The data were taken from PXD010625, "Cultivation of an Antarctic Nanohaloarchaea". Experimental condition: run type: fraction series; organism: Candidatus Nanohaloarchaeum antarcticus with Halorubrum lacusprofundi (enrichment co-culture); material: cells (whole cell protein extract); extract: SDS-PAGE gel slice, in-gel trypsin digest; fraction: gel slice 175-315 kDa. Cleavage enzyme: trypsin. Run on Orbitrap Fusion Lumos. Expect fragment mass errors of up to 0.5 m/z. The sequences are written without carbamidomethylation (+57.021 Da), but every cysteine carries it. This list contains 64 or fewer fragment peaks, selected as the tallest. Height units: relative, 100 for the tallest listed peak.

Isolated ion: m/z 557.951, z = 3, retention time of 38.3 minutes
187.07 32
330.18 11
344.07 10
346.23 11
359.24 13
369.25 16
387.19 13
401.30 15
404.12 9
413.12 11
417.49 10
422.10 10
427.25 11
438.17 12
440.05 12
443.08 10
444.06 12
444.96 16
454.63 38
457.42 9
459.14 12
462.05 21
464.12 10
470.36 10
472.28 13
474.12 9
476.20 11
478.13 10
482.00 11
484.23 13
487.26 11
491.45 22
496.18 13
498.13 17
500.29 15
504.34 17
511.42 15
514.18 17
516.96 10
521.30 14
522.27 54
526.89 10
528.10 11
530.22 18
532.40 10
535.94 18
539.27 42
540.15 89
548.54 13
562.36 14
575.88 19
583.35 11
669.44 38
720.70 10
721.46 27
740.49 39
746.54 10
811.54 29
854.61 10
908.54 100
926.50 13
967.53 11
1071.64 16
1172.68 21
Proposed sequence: DVDAVTYPAAFYLAR - 0.99
Monoisotopic mass: 1670.8304 Da
Bond coverage: 10 of 14
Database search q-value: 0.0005
Observed mass: 1670.831 Da
Peak assignments: 187.07 -> a2; 330.18 -> b3; 359.24 -> y3; 401.30 -> b4; 454.63 -> y8(2+); 472.28 -> a5; 500.29 -> b5; 504.34 -> y4-18; 522.27 -> y4; 575.88 -> b11(2+); 583.35 -> b6-18; 669.44 -> y5; 740.49 -> y6; 811.54 -> y7; 908.54 -> y8; 1071.64 -> y9; 1172.68 -> y10